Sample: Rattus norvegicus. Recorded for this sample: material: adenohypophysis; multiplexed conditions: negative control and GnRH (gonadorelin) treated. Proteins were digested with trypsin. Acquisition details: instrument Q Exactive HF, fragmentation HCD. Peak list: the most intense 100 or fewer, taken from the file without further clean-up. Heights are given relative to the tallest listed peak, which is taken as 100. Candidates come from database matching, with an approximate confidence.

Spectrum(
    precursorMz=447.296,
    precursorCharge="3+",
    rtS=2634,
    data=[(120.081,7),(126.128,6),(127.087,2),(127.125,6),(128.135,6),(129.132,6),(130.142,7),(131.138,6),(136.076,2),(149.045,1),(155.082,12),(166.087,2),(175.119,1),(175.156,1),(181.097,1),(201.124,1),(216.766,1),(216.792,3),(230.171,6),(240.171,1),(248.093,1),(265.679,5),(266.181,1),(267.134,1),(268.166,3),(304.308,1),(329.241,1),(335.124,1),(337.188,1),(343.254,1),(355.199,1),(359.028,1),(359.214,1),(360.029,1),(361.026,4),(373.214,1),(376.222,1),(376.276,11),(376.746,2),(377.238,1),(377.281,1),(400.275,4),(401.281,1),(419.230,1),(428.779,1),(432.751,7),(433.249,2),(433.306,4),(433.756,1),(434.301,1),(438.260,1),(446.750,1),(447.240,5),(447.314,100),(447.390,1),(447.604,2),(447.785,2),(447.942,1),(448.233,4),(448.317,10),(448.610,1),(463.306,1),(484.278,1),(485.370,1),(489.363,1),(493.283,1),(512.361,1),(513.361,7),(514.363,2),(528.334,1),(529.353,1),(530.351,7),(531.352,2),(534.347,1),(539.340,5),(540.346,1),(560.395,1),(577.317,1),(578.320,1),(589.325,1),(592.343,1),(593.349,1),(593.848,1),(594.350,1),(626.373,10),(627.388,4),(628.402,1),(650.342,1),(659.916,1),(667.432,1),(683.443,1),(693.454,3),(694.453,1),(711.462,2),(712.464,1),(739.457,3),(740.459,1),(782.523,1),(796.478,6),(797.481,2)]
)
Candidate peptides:
1) (+229.16)-LGIPTVPGK(+229.16) | high, 95%
Mods: a TMT 6/10/11-plex tag on the N-terminus and a TMT 6/10/11-plex tag on K9
Chemical formula: C57[13C]8H112N12[15N]2O15
Intensity explained: 28%
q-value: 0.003
Protein: PRKCA-binding protein (Pick1, Q9EP80)
Location: 14-22
Organism: Rattus norvegicus
Labelled peaks: y1 (376.276), y3 (530.351), y3^2+ (265.679), b1 (343.254), b2 (400.275), b3 (513.361), b5 (711.462), b5-H2O (693.454), a3 (485.370), int(GIP) (268.166), int(TVPG) (355.199), cleaved tag (230.171), reporter ion (126.128), reporter ion (127.125), reporter ion (128.135), reporter ion (129.132), reporter ion (130.142), reporter ion (131.138), y3^2+ iso1 (266.181), y1 iso1 (377.281), b2 iso1 (401.281), b3 iso1 (514.363), y3 iso1 (531.352), b5-H2O iso1 (694.453), b5 iso1 (712.464)